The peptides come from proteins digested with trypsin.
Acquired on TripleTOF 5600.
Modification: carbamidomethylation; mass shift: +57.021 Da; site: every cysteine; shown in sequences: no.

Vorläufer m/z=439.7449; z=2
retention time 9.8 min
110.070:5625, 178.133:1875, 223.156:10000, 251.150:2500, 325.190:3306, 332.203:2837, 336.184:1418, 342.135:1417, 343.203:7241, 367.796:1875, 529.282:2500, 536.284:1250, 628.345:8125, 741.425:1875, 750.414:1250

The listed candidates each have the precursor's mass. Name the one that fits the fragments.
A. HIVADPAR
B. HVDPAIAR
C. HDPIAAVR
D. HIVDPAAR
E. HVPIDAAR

Candidate A, HIVADPAR. b and y ions matched to peaks: 6 for A, 1 for B, 1 for C, 4 for D and 1 for E.

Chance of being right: 99%
Annotation:
ion	m/z
y3	343.203
y5	529.282
y6	628.345
y7	741.425
b2	251.150
b5	536.284
b3-H2O	332.203
a2	223.156
H immonium	110.070